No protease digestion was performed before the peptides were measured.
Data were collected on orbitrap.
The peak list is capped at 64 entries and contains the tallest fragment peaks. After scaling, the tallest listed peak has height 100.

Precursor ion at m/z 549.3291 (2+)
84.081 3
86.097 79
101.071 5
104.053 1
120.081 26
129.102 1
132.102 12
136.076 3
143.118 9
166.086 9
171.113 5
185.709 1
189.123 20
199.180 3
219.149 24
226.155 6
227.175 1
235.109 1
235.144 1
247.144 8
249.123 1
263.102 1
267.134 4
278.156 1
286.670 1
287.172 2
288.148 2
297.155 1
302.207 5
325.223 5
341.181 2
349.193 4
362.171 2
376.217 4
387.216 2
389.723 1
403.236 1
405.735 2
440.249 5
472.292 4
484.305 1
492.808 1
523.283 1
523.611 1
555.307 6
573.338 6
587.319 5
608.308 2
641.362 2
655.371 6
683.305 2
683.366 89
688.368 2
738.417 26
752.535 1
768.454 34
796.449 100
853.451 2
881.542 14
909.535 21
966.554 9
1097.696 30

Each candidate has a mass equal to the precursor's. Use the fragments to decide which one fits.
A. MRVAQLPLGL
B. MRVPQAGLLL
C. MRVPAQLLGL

C; MRVPAQLLGL. Per candidate, the matched b and y ions number 8 for A, 5 for B and 11 for C.

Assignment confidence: 99%
Marked peaks:
796.449 b7
683.366 b6
86.097 immonium L/I
768.454 a7
909.535 b8
189.123 y2
881.542 a8
132.102 y1
966.554 b9
555.307 b5
655.371 a6
171.113 y2-H2O
302.207 y3
101.071 immonium Q
199.180 int. LL-CO
387.216 b3
288.148 b2
278.156 b5^2+
227.175 int. LL
297.155 int. PAQ
104.053 immonium M
389.723 b7-H2O^2+
Looks chimeric with: VFDPKVFTF, 2+, precursor 550.30. Ions: y1 166.086, b2 247.144, y2 267.134, b3 362.171, b5 587.319, y5 641.362, y6 738.417